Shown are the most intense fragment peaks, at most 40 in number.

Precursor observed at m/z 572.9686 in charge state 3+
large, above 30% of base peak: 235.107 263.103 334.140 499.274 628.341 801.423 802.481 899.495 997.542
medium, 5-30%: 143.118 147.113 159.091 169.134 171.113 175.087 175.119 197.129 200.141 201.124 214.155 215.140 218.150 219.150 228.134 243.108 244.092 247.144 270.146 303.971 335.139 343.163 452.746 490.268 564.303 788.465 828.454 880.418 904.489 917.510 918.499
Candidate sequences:
#1 DFAVSTVPVTSTSHLR, high, 90%
Chemical formula: C75H121N21O25 | Explained intensity: 51% | Species: Bos taurus | Measured neutral mass: 1715.884 Da
Labelled peaks:
mz,ion
143.118,int(AV-CO)
169.134,int(VP-CO)
171.113,int(AV)
175.119,y1
197.129,int(VP)
201.124,int(TV)
235.107,a2
263.103,b2
334.140,b3
490.268,y9-H2O²⁺
499.274,y9²⁺
801.423,y7
997.542,y9

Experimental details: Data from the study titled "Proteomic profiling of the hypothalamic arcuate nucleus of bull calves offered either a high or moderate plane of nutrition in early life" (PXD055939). Sample organism: Bos taurus. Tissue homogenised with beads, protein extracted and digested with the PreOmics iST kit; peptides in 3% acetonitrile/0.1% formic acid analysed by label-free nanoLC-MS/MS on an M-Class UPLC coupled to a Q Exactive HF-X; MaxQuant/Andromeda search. Experimental condition: material: hypothalamic arcuate nucleus. Digest: trypsin. Frag. method: HCD.